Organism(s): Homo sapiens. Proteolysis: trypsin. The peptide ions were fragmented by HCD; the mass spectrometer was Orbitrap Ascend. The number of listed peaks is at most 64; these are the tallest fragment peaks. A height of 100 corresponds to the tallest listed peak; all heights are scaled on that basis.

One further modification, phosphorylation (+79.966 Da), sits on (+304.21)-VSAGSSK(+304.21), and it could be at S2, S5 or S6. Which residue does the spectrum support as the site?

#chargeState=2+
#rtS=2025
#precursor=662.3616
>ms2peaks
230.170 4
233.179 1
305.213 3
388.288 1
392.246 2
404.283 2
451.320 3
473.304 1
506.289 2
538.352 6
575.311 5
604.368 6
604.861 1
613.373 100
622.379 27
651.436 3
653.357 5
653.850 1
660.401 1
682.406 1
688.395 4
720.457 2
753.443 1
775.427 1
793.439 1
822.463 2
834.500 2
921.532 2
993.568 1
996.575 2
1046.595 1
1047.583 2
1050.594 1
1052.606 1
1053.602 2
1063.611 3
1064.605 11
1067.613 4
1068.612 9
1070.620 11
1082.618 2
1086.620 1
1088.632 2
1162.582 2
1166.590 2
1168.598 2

S2 is the site: (+304.21)-VS(+79.97)AGSSK(+304.21). The assignment to S2 agrees with y(4) at 682.406 and y(5) at 753.443, while the assignment to S5 does not. A modification at S2 accounts for y(2) at 538.352, y(4) at 682.406 and y(5) at 753.443, whereas one at S6 does not.

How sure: near certain
Marked peaks: 451.32 is y(1); 538.35 is y(2); 682.41 is y(4); 753.44 is y(5); 404.28 is b(1); 822.46 is y(6)-H3PO4; 473.30 is b(2)-H3PO4; 688.40 is b(5)-H3PO4; 775.43 is b(6)-H3PO4; 613.37 is prec-H3PO4²⁺; 653.36 is prec-H2O²⁺; 653.85 is prec-NH3²⁺; 305.21 is whole tag